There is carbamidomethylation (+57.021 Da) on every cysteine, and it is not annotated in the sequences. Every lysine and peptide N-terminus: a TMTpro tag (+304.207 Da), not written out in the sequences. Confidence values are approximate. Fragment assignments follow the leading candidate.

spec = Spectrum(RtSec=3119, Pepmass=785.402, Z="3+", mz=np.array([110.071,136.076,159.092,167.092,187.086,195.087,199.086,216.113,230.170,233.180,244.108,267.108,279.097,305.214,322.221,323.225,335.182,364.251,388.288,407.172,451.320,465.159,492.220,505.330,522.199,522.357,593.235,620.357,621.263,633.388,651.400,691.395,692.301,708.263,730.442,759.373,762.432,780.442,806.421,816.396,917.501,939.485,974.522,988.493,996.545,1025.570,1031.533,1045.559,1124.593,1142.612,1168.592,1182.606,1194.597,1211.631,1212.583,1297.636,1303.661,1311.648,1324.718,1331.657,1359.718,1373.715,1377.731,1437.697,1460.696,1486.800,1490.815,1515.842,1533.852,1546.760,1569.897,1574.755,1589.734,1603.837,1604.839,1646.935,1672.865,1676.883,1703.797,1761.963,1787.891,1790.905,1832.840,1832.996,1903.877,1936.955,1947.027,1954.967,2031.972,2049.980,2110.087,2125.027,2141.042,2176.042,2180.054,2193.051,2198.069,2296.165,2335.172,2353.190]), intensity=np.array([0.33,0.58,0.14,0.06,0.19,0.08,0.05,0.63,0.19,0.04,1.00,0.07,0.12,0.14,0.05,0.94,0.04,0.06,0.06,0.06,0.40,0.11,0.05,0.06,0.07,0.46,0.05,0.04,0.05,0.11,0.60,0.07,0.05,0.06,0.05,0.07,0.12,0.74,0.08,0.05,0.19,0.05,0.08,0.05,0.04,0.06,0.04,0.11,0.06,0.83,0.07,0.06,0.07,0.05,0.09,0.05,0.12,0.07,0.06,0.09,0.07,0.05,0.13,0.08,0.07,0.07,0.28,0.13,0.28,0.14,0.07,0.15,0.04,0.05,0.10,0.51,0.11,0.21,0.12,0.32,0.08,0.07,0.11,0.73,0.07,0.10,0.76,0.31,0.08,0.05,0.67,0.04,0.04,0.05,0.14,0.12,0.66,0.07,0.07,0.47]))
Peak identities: immonium H (110.071), immonium Y (136.076), immonium W (159.092), cleaved tag (305.214), y1+ (451.320), internal YDAD (465.159), internal PAGHE (492.220), y2-NH3+ (505.330), y2+ (522.357), internal PAGHEE (621.263), y3-H2O+ (633.388), y3+ (651.400), y4-H2O+ (762.432), y4+ (780.442), y5+ (917.501), y6+ (974.522), y7+ (1045.559), y8-H2O+ (1124.593), y8+ (1142.612), y9-H2O+ (1211.631), b8+ (1212.583), y10-H2O+ (1324.718), b11+ (1437.697), a12+ (1546.760), b12+ (1574.755), b13+ (1703.797), b14+ (1832.840), b15+ (1903.877)
ID: GWYDADLSPAGHEEAK (confident)
PTMs: only the fixed ones
Monoisotopic mass: 2353.1836 Da
Share of listed intensity explained: 33%
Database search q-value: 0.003
Specificity: one end was not made by the enzyme
Residues whose order the peaks leave open: G1-S8

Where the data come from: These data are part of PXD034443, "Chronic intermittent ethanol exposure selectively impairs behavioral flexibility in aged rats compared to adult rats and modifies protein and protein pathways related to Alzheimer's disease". Sample species: Rattus norvegicus. Conditions of this sample: material: hippocampus; time: young adult (8 weeks old at start); tmt mix: ethanol gavage and water gavage rats; fraction: 22. The protease used was trypsin. The spectra were recorded on Q Exactive HF.